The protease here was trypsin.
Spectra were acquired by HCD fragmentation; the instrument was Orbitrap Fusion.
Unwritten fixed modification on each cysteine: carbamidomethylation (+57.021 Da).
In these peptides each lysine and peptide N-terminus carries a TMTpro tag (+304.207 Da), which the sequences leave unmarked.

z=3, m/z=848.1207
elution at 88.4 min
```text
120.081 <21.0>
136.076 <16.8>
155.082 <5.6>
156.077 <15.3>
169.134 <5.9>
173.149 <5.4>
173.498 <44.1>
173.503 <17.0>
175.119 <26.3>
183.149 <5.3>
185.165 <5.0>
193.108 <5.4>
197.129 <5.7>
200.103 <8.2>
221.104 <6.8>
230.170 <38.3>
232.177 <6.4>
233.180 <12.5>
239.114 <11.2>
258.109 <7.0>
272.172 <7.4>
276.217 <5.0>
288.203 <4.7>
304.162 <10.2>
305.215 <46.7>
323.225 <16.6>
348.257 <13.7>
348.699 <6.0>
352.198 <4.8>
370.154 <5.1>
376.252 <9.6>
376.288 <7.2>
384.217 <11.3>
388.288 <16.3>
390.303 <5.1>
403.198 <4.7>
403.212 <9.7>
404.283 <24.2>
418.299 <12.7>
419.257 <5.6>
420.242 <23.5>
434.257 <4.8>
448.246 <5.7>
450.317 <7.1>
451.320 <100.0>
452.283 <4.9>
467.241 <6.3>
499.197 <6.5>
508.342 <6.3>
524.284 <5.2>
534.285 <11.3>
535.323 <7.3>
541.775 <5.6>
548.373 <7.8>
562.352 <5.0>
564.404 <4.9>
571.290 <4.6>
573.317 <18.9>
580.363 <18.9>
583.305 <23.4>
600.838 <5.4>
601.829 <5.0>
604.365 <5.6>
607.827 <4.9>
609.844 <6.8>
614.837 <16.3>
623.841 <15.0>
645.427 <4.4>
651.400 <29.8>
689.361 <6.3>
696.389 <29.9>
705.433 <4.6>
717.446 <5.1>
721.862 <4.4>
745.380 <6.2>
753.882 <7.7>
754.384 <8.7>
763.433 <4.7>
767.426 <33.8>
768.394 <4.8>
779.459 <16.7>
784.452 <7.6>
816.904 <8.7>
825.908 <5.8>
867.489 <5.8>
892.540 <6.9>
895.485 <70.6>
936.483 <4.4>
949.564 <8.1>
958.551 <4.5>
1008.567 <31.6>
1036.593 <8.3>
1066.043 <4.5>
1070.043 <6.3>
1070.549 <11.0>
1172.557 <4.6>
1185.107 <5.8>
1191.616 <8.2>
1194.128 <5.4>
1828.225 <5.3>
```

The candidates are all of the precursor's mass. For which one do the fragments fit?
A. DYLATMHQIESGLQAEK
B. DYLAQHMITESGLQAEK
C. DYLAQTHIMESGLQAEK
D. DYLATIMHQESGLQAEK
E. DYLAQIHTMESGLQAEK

E, namely DYLAQIHTMESGLQAEK. Counting the matched b and y ions gives 14 for A, 15 for B, 16 for C, 14 for D and 18 for E.

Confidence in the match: 99%
Fragment annotation: imm Y 136.076, int AQ 200.103, int HT-H2O 221.104, int HT 239.114, tag ion 305.215, int IHT 352.198, int HTM 370.154, b(1) 420.242, y(1) 451.320, int HTME 499.197, y(2)-H2O 562.352, b(7)^2+ 573.317, y(2) 580.363, b(2) 583.305, b(8)-H2O^2+ 614.837, b(8)^2+ 623.841, y(3) 651.400, b(9)^2+ 689.361, b(3) 696.389, b(10)^2+ 753.882, b(10)^2+ iso1 754.384, b(4) 767.426, y(4) 779.459, b(12)-H2O^2+ 816.904, b(12)^2+ 825.908, a(5) 867.489, y(5) 892.540, b(5) 895.485, y(6) 949.564, b(6) 1008.567, y(7) 1036.593